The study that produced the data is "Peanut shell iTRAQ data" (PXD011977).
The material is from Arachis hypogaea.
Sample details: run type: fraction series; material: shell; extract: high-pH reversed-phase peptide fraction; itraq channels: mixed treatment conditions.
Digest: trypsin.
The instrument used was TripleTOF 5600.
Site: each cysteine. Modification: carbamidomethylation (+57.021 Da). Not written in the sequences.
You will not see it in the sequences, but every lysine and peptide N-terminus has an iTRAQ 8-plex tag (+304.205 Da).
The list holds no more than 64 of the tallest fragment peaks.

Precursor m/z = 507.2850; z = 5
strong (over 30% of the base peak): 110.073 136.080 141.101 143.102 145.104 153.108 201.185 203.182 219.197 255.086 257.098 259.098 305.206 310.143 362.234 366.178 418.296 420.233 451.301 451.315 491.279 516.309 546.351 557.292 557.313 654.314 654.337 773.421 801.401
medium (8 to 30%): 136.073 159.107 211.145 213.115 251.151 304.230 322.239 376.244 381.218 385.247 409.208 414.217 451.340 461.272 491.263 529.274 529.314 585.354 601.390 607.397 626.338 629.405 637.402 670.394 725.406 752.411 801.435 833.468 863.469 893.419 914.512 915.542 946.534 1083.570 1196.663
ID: DHIYLHLNHLPPDVLK [0.90]
Molecular formula: C104[13C]14H186N30[15N]2O29
Precursor mass error: -23.2 ppm
Bonds covered: 7 of 15
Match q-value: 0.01
Stretches of unproven order: Y4-L5, N8-L15
Identified fragments: 110.073 [imm H] | 136.073 [imm Y] | 420.233 [b1] | 451.315 [y1] | 529.314 [a2] | 557.292 [b2] | 670.394 [b3] | 946.534 [b5] | 1083.570 [b6] | 1196.663 [b7]